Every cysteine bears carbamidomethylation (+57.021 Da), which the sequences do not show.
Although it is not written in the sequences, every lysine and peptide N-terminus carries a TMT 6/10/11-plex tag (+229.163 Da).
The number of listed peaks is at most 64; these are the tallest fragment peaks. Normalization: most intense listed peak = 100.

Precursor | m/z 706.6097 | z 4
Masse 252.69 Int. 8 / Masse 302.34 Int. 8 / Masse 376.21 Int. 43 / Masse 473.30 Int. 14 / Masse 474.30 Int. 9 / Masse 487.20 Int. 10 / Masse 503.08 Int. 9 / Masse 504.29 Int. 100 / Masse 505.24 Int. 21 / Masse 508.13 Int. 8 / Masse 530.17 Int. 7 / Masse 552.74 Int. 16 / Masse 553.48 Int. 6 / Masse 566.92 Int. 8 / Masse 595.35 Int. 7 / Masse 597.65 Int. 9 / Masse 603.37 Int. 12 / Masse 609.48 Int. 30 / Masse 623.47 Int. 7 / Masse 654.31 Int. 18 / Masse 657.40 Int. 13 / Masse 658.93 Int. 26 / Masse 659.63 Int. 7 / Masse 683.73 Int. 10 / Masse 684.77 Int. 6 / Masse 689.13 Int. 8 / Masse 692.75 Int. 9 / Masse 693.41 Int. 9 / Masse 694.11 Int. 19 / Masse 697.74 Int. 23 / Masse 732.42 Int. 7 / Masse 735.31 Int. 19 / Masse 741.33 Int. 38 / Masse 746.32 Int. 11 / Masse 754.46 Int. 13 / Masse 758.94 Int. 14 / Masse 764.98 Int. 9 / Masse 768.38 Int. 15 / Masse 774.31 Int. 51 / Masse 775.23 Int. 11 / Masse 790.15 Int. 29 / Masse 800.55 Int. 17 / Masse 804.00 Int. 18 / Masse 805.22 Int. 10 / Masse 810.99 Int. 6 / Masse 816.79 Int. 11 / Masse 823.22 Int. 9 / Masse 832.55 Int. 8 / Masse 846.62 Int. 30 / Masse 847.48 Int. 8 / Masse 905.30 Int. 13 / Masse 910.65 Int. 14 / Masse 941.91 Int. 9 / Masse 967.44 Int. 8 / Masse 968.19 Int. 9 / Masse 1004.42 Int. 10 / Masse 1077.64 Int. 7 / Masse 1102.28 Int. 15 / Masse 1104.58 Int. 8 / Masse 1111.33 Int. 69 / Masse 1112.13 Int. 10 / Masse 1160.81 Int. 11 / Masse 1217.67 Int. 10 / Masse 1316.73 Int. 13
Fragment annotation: y_1 +K (376.21), y_2 +Q (504.29), y_2^2 (252.69), y_3 +V (603.37), y_3^2 (302.34), y_7 (1004.42), y_8^2 +Q (566.92), y_9^2 +I (623.47), y_11^2 +DM(+15.99) (754.46), y_12^2 +V (804.00), b_5 (746.32), b_8 +TQE (1104.58), b_9 +I (1217.67), b_10 +V (1316.73), b_10^2 (658.93), b_12^2 +DM(+15.99) (790.15), b_13^2 +I (846.62), b_14^2 +Q (910.65), b_15^2 +N (967.44), b_18^2 +DGD (1111.33), b_19^2 +V (1160.81), y_2-17 (487.20), y_2+i (505.24)
Peptide call: AGTTWTQEIVDM(+15.99)IQNDGDVQK
Reliability: 0.99
Lower-ranked matches: -
Calculated mass: 2822.4162 Da
Explained intensity: 48%
Cleavages seen: 11 of 20
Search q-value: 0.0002

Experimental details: The biological source of the sample is Rattus norvegicus. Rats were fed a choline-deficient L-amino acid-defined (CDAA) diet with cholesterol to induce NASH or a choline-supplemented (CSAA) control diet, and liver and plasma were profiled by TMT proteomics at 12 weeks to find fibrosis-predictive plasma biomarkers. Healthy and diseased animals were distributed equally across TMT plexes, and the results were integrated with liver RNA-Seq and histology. Experimental condition: strain: Han Wistar (RjHan:WI); time: 12 weeks on diet; diet: CDAA and CSAA animals mixed in one TMT plex. Protein cleavage by trypsin. For these measurements the instrument was Orbitrap Fusion Lumos and fragmentation was done by CID. Fragment masses are of low resolution, good to about 0.5 m/z.